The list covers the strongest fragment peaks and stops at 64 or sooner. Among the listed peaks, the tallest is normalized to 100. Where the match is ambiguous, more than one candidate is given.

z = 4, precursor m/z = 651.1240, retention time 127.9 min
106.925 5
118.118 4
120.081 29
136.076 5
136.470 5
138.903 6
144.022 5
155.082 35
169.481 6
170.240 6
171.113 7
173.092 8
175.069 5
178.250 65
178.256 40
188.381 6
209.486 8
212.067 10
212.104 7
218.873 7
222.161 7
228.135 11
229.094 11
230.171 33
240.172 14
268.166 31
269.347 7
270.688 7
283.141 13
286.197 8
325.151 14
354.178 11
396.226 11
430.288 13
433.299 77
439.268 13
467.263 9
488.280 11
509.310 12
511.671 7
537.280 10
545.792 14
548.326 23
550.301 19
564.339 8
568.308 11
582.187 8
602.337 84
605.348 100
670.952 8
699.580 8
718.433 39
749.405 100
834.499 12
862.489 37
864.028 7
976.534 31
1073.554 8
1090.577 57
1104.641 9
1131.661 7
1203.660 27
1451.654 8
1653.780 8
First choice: [TMT6plex]-SLGDFLNNLPGIAGATILGDGK[TMT6plex]
Certainty: 99%
Next best: nothing close
Chemical formula: C111[13C]8H195N27[15N]2O35
Calculated monoisotopic mass: 2600.4579 Da
Matched intensity: 65%
Backbone bonds with an ion: 12 of 21
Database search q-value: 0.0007
Protein: Chemotaxis protein CheA (Dhaf_4155, B8FTS1)
Order not fixed by the main ion series: S1-L2, G3-D4, P10-I12, A13-I17, G21-K22
Peak labels: 120.081 [imm F], 155.082 [int(PG)], 171.113 [int(LG)], 173.092 [int(AT)], 228.135 [int(LN)], 229.094 [int(NN)], 230.171 [intact tag], 268.166 [int(LPG)], 396.226 [int(PGIAG)], 430.288 [b2], 433.299 [y2], 467.263 [int(PGIAGA)], 548.326 [y3], 602.337 [b4], 605.348 [y4], 718.433 [y5], 749.405 [b5], 834.499 [a6], 862.489 [b6], 976.534 [b7], 1073.554 [b8-NH3], 1090.577 [b8], 1131.661 [y10], 1203.660 [b9]

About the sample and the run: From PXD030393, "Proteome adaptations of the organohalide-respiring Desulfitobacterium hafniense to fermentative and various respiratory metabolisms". Taxonomy: Desulfitobacterium hafniense DCB-2. Conditions of this sample: strain: DCB-2; material: cells; extract: OFF-Gel peptide fraction; fraction: 01. Protease: trypsin. Data were collected with HCD fragmentation on Orbitrap Fusion Lumos.